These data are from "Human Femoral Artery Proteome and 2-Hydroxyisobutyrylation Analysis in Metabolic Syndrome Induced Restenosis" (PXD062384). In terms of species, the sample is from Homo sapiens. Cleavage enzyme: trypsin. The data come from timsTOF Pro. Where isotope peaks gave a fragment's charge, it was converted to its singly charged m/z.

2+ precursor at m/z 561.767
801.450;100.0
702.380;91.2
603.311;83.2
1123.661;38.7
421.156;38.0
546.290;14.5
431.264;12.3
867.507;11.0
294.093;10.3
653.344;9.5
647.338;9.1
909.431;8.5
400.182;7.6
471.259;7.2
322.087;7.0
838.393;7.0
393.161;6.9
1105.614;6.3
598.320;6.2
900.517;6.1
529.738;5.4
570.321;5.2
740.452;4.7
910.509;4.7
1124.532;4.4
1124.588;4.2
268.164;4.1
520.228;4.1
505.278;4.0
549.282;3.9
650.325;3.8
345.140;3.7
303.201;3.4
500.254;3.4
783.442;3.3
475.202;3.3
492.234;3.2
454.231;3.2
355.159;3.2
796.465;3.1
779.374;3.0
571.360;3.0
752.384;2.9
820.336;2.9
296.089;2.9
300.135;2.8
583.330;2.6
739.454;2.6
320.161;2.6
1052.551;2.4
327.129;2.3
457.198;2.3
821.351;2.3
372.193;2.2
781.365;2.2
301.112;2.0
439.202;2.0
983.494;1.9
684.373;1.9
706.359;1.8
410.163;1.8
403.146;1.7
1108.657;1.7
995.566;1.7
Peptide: C(+119.00)VVVGDGAVGK
Match confidence: 90%
Molecular formula: C45H79N13O16S2; Matched intensity: 63%; Cleavages seen: 7 of 10; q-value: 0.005
Matched peaks:
- y9+, 801.450
- y8+, 702.380
- y7+, 603.311
- b3+, 421.156
- y6+, 546.290
- y5+, 431.264
- a2+, 294.093
- b2+, 322.087
- a3+, 393.161
- y10+, 900.517
- b4+, 520.228
- y3+, 303.201
- y9-H2O+, 783.442
- a4+, 492.234
- b8+, 820.336
- y8-H2O+, 684.373
- b3-H2O+, 403.146